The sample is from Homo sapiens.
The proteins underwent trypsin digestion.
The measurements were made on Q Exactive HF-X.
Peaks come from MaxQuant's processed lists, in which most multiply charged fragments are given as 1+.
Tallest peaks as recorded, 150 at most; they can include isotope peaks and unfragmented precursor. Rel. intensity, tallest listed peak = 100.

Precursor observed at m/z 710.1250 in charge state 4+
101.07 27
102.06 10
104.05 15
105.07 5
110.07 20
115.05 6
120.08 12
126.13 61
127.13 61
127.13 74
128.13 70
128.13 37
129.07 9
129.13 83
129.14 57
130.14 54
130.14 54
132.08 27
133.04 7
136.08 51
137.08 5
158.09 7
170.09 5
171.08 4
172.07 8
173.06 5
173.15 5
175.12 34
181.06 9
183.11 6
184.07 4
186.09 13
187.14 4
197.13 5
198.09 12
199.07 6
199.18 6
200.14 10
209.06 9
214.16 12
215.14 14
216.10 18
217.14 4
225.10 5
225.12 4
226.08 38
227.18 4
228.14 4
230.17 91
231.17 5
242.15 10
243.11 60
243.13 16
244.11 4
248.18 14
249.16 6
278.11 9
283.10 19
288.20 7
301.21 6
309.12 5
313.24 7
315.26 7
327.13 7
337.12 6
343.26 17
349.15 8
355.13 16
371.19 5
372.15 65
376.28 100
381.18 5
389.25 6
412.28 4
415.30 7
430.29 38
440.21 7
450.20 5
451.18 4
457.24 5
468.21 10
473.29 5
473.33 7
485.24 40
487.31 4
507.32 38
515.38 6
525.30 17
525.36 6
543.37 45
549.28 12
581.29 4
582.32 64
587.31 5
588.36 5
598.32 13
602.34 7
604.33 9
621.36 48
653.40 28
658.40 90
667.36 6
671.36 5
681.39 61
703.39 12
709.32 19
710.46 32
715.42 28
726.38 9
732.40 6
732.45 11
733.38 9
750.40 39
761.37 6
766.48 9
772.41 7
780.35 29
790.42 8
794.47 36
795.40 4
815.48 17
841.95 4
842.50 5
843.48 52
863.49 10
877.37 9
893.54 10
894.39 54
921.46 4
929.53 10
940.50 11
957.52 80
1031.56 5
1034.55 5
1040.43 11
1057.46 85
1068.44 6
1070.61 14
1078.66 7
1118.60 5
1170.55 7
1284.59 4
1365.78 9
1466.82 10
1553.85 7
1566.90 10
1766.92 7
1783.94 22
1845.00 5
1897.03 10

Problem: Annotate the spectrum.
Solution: 376.28 -> y1, 507.32 -> y2, 621.36 -> y3, 750.40 -> y4, 863.49 -> y5, 1553.85 -> y9, 841.95 -> y10(2+), 1783.94 -> y11, 1897.03 -> y12, 243.11 -> b2, 372.15 -> b3, 485.24 -> b4, 598.32 -> b5, 726.38 -> b6, 604.33 -> y3-NH3, 732.40 -> y4-H2O, 733.38 -> y4-NH3, 1766.92 -> y11-NH3, 940.50 -> y12-NH3(2+), 225.10 -> b2-H2O, 226.08 -> b2-NH3, 355.13 -> b3-NH3, 468.21 -> b4-NH3, 581.29 -> b5-NH3, 795.40 -> b7-H2O, 457.24 -> a4, 371.19 -> internal QEL, 588.36 -> internal TEK(+229.16), 602.34 -> internal EK(+229.16)D, 703.39 -> internal TEK(+229.16)D, 101.07 -> Imm-Q, 102.06 -> Imm-E, 104.05 -> Imm-M, 230.17 -> tag ion, 126.13 -> reporter, 127.13 -> reporter, 127.13 -> reporter, 128.13 -> reporter, 128.13 -> reporter, 129.13 -> reporter, 129.14 -> reporter, 130.14 -> reporter, 130.14 -> reporter, 231.17 -> tag ion M+1, 244.11 -> b2 M+1

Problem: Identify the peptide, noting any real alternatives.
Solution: NQELLQSQLTEK(+229.16)DSMIENMK(+229.16) (very high, 99%)

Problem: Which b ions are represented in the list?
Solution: b2, b3, b4, b5 and b6.

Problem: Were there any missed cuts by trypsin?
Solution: 1: after K12.

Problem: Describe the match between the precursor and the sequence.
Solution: A theoretical m/z of 710.1252 puts the error at -0.3 ppm.

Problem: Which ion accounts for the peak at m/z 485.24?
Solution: The peak at m/z 485.24 is b4: the first 4 residues (NQEL), charge 1+.